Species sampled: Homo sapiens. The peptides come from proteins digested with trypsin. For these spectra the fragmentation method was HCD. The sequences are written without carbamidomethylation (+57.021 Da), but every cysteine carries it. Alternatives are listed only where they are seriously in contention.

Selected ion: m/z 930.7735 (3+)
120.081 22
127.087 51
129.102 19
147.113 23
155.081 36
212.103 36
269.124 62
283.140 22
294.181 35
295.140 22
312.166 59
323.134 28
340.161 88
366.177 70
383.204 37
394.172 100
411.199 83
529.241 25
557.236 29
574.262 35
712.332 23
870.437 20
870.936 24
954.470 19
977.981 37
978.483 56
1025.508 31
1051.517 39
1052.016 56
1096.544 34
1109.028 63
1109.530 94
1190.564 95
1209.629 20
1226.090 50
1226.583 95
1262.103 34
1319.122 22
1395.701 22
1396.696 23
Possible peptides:
1. GPNAAYDFSQAATTGELAANKSEMAFK (prob. 0.99)
Molecular formula: C121H184N32O42S; Monoisotopic mass: 2789.2967 Da; Intensity explained: 82%; Bond coverage: 16 of 26; Protein: Melanoma-associated antigen D1 (MAGED1, Q9Y5V3); Species: Homo sapiens; Neutral mass: 2789.299 Da; Order not shown by the fragments: G1-P2, S9-Q10, A11-T14, G15-E16, N20-K21, S22-A25
Labelled peaks:
  147.11 y1
  294.18 y2
  712.33 y6
  954.47 y8
  1025.51 y9
  1096.54 y10
  1209.63 y11
  1395.70 y13
  870.44 y17²⁺
  977.98 y19²⁺
  1051.52 y20²⁺
  1109.03 y21²⁺
  1190.56 y22²⁺
  155.08 b2
  269.12 b3
  340.16 b4
  411.20 b5
  574.26 b6
  129.10 y1-H2O
  323.13 b4-NH3
  394.17 b5-NH3
  557.24 b6-NH3
  127.09 a2
  312.17 a4
  383.20 a5
  212.10 internal-PN
  283.14 internal-PNA
  120.08 imm F
  870.94 y17²⁺ 13C
  978.48 y19²⁺ 13C
  1052.02 y20²⁺ 13C
  1109.53 y21²⁺ 13C
  1396.70 y13 13C